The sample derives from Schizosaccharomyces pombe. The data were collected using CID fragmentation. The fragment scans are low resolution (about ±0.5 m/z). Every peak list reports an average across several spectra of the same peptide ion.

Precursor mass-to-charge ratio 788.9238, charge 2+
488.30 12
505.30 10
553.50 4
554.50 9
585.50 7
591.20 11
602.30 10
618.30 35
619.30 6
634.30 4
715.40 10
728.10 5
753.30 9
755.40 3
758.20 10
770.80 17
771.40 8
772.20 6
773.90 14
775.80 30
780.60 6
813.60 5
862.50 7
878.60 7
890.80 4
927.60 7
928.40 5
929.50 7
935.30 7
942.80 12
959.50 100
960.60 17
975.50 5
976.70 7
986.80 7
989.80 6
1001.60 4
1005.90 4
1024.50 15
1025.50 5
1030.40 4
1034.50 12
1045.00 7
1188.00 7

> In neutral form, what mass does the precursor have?
Using (m/z − 1.00728) × 2, the mass is 1575.833 Da.

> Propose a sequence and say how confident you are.
M(+15.99)IEDLPFLNSLLR [firm, 99%]

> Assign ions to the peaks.
| m/z | ion |
|---|---|
| 488.30 | y4 |
| 505.30 | b4 |
| 602.30 | y5 |
| 618.30 | b5 |
| 619.30 | b5 isotope |
| 715.40 | y6 or b6 |
| 959.50 | y8 |
| 960.60 | y8 isotope |
| 975.50 | b8 |

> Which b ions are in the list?
b4, b5 and b8.

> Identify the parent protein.
Calcium permeable stress-gated cation channel 1 (SPAC2G11.09, Q09809), residues 480 to 492.

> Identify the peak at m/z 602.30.
The peak at m/z 602.30 belongs to y5, i.e. the last 5 residues (NSLLR), charge 1+.